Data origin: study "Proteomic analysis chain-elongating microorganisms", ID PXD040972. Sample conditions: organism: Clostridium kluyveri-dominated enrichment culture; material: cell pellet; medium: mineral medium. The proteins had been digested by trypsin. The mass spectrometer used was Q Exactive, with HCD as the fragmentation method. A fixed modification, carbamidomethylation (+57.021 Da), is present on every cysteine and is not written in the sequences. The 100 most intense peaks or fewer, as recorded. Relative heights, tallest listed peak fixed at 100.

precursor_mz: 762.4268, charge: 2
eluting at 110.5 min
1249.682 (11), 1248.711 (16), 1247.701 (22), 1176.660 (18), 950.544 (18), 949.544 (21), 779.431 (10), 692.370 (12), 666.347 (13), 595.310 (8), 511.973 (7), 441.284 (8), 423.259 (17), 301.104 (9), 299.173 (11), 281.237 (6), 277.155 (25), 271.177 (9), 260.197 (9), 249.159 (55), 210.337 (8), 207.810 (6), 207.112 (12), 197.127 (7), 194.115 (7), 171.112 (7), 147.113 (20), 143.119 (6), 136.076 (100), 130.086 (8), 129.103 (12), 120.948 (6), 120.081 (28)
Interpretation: IYAGGLGILAGDYLK (very high, 99%)
Modifications: none; Elemental formula: C72H114N16O20; Monoisotopic mass: 1522.8395 Da; Precursor mass error: -0.3 ppm; Cleavages seen: 9 of 14; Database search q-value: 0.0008
Fragment ions:
y1-H2O 129.103
y1-NH3 130.086
imm Y 136.076
int(GL-CO) 143.119
y1 147.113
int(GL) 171.112
a2 249.159
y2 260.197
b2 277.155
int(AGGL) 299.173
y3 423.259
y5 595.310
y6 666.347
y7 779.431
y9 949.544
y9 13C 950.544
y12 1176.660
y13 1247.701
y13 13C 1248.711